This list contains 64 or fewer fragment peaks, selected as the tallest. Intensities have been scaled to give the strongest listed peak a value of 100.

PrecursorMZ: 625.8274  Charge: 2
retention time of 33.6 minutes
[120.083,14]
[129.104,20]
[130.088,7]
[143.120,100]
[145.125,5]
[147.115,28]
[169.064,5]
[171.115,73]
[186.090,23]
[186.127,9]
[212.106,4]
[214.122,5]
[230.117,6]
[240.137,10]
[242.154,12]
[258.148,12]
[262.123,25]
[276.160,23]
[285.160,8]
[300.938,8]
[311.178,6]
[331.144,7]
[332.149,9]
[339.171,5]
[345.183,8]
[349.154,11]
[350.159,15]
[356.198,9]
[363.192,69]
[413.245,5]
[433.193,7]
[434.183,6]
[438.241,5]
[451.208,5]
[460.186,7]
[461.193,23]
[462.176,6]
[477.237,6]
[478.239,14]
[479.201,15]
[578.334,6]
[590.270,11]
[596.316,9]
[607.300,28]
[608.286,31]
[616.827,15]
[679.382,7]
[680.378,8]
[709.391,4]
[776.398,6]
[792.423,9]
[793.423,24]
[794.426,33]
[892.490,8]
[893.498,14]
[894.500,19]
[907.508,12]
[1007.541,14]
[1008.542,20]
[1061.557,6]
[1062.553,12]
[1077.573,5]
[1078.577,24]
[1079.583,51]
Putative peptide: QTNPTLGTYAGK (90%)
Modified residues: none
Calculated mass: 1249.6303 Da
Mass error: +8.0 ppm
Taxon: Brochothrix thermosphacta
Identified fragments:
130.088  y1-NH3
147.115  y1
212.106  b2-H2O
230.117  b2
258.148  y3-NH3
438.241  y4
616.827  parent-H2O^2
709.391  y7
792.423  y8-H2O
793.423  y8-NH3

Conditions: Sample details: material: bacterial cells; medium: meat simulation medium; time: exponential growth phase. Protease: trypsin. For these measurements the instrument was Q Exactive HF-X and fragmentation was done by HCD.